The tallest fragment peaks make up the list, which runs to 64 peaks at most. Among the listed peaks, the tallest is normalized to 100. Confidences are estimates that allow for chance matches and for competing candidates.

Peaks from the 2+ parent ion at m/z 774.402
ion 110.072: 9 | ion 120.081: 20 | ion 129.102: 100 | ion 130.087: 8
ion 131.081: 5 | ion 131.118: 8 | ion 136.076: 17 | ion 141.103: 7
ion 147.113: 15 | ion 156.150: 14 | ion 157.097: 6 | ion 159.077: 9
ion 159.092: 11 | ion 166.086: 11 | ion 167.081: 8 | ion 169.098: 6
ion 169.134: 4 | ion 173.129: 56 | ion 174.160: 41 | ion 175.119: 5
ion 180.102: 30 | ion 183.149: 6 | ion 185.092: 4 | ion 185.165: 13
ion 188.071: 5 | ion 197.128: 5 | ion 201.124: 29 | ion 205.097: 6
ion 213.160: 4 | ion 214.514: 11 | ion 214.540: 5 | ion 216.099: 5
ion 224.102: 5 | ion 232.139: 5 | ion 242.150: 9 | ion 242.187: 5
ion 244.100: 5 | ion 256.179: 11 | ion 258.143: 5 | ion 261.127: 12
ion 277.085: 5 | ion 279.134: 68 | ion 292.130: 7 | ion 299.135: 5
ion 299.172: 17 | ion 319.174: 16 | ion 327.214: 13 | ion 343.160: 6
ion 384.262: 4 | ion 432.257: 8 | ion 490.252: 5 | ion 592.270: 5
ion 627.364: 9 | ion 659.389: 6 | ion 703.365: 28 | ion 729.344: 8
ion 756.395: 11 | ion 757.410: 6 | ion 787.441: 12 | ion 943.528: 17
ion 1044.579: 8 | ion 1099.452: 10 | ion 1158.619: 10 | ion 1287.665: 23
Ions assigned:
  1287.665 y12
  943.528 y9
  319.174 y3
  261.127 b2
  787.441 y7
  1158.619 y11
  1044.579 y10
  432.257 y4
  659.389 y6
  197.128 b2-CH4SO
  232.139 y2
  175.119 y1
ID: IM[Oxidation]ENTGVQNLLSGR
Chance of being right: 0.90
Not ruled out: none close
Modifications: oxidation on M2
Formula: C63H110N20O23S
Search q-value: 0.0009
Source protein: Glycerol-3-phosphate acyltransferase 2, mitochondrial (Gpat2, Q14DK4)
Residues: 114-127
Organism: Mus musculus
Stretches of unproven order: I1-M2, G6-V7, N9-L10

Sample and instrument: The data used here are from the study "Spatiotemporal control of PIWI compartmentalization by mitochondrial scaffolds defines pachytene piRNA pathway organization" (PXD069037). The sample comes from Mus musculus. Sample conditions: material: testis; genotype: wild type; time: adult; extract: immunoprecipitate. The peptides come from proteins digested with trypsin. Data acquired on Q Exactive. Charge deconvolution was applied to those fragments whose charge was readable.